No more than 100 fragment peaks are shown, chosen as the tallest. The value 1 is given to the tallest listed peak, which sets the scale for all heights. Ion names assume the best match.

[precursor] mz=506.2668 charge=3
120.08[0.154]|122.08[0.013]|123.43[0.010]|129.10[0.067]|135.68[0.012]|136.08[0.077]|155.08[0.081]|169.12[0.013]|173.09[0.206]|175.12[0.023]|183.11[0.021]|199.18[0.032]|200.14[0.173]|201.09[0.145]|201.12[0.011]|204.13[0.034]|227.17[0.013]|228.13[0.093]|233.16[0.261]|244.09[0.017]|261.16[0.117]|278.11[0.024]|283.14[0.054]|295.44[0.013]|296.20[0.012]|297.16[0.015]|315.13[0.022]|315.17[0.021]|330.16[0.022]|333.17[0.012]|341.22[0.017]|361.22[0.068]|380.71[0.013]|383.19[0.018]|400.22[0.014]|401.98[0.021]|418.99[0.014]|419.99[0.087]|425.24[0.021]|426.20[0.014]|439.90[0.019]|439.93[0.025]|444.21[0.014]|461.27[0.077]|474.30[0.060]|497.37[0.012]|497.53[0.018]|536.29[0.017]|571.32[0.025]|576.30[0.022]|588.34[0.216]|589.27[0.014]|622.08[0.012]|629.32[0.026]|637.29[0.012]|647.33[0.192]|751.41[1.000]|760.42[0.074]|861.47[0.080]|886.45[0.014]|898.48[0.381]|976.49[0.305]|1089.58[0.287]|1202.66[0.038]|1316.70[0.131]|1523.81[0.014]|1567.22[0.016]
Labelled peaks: 129.10 is y1-H2O+; 173.09 is a2+; 201.09 is b2+; 204.13 is y2+; 315.13 is b3+; 315.17 is y3-H2O+; 330.16 is internal-LDT; 333.17 is y3+; 341.22 is internal-NLL; 380.71 is y7++; 444.21 is internal-ADKE; 461.27 is y4+; 536.29 is y10-H2O++; 576.30 is y5+; 629.32 is y6-H2O+; 647.33 is y6+; 760.42 is y7+; 861.47 is y8+; 976.49 is y9+; 1089.58 is y10+; 1202.66 is y11+; 1316.70 is y12+
Best hit: AENLLDTLADKEGK
ID confidence: 99%
Theoretical neutral mass: 1515.7781 Da | Mass error: +0.3 ppm | Cleavages seen: 11 of 13 | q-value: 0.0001 | Residues whose order the peaks leave open: A1-E2, G13-K14

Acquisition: Derived from Arabidopsis thaliana. Sample conditions: strain: Col-0; extract: anti-YFP co-immunoprecipitate. Digest: trypsin. Instrument = Q Exactive. Fragments with a clear isotope pattern were recalculated as singly charged ions.